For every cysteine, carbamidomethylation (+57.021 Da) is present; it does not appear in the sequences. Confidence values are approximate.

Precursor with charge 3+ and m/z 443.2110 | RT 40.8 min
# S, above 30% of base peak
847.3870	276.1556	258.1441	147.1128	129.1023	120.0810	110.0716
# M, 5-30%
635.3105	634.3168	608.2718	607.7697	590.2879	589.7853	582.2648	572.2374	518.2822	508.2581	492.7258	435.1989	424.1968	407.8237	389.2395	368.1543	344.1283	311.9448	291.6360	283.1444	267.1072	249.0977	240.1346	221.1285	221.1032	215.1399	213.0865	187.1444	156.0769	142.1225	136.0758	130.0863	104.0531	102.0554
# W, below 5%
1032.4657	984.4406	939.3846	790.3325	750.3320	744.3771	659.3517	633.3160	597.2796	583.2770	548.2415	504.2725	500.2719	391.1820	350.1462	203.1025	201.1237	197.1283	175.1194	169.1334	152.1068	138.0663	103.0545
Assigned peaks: 147.1128 is y1 +K; 276.1556 is y2 +E; 391.1820 is y3 +D; 504.2725 is y4 +L; 635.3105 is y5 +M; 750.3320 is y6 +D; 847.3870 is y7 +P; 424.1968 is y7^2+; 984.4406 is y8 +H; 492.7258 is y8^2+; 607.7697 is y10^2+ +TE; 215.1399 is b2 +LT; 129.1023 is y1-H2O; 130.0863 is y1-NH3; 258.1441 is y2-H2O; 548.2415 is y9-H2O^2+; 197.1283 is b2-H2O; 187.1444 is a2; 213.0865 is internal-PD; 249.0977 is internal-EH-H2O; 267.1072 is internal-EH; 344.1283 is internal-PDM; 350.1462 is internal-HPD; 368.1543 is internal-TEH; 572.2374 is internal-PDMLD; 102.0554 is imm E; 104.0531 is imm M; 110.0716 is imm H; 608.2718 is y10^2+ M+1
Best candidate: LTEHPDMLDEK
Confidence: 99%
Modified residues: none
Mass error: -1.1 ppm
Intensity explained: 56%
Backbone bonds with an ion: 10 of 10
From protein: Ral GTPase-activating protein subunit beta (RALGAPB, Q86X10)
Position in protein: 844-854
Observed mass: 1326.611 Da
Order taken from the database: none

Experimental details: Species of origin: Homo sapiens. Sample details: material: peripheral blood mononuclear cell nuclear extract; treatment: none (nuclear proteome); extract: nuclear extract, FASP digest; method: label-free, SAX fractionation; fraction: SAX pH 5. Which fragmentation method? HCD.